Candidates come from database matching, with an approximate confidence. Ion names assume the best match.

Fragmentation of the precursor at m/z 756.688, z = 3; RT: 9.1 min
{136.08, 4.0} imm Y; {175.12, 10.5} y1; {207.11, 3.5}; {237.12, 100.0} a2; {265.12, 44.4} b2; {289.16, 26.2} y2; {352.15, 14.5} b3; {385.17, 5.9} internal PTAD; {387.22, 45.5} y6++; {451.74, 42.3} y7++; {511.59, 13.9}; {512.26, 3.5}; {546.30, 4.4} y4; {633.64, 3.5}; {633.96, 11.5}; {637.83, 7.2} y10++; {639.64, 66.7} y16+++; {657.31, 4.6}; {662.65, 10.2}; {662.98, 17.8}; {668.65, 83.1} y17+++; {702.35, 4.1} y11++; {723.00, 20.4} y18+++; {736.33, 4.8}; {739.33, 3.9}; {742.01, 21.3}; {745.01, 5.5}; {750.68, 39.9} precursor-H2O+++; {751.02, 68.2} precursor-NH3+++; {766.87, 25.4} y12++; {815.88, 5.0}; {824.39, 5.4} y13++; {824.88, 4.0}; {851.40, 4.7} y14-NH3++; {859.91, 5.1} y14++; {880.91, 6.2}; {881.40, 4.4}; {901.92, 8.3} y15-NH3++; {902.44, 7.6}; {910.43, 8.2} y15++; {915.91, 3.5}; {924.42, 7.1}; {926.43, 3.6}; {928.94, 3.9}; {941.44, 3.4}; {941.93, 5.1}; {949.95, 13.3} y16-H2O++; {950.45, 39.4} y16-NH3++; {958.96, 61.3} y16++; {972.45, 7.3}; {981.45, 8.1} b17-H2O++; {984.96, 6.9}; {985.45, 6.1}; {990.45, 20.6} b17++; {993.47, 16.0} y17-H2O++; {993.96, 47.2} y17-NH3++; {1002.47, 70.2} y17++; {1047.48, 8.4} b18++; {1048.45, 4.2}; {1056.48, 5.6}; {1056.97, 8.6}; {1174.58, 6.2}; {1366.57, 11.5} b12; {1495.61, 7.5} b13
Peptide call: TYSPTADEETRDEARKENR (very strong)
Modified residues: none
Molecular formula: C91H146N30O38
Calculated mass: 2267.0414 Da
Intensity explained: 82%
Protein: OmpA/MotB domain protein (Amuc_0682, B2UPY4)
Residues: 413-431
Protein's organism: Akkermansia muciniphila
Precursor neutral mass: 2267.042 Da

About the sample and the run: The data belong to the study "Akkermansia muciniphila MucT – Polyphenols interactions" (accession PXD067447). Organism(s): Akkermansia muciniphila ATCC BAA-835. Experimental condition: strain: MucT (ATCC BAA-835); material: cells; medium: basal medium; treatment: vehicle control; time: 21 h. Proteins were proteolysed with trypsin. Spectra were acquired by HCD fragmentation; the instrument was Orbitrap Exploris 480.